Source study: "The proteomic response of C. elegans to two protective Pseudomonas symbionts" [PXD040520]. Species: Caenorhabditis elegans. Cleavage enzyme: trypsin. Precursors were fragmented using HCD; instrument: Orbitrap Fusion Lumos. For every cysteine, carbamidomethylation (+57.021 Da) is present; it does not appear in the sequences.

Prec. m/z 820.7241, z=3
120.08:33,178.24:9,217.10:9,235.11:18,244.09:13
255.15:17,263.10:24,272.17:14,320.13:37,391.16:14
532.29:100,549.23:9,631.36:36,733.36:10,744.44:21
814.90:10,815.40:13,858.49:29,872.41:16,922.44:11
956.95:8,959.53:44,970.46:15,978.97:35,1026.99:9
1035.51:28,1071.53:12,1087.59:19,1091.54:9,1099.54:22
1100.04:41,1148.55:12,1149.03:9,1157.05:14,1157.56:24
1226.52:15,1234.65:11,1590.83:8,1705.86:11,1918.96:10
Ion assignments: y4 532.29, y8 959.53, y19^2+ 13C 1100.04, b3 320.13, y5 631.36, y16^2+ 978.97, immonium F 120.08, y7 858.49, y17^2+ 1035.51, y20^2+ 13C 1157.56, b2 263.10, y19^2+ 1099.54, y6 744.44, y9 1087.59, a2 235.11, y2-NH3 255.15, y14^2+ 872.41, y16-NH3^2+ 970.46, b11 1226.52, y2 272.17, y20^2+ 1157.05, b4 391.16, internal NE 244.09, y20-NH3^2+ 1148.55, y10 1234.65, y19^3+ 733.36, y17-NH3^2+ 1026.99, y13 1590.83
Possible peptides:
1) FDGALNVDLNEFQTNLVPYPR + a potassium ion in place of a proton (+37.956 Da) (site open): very likely, 90%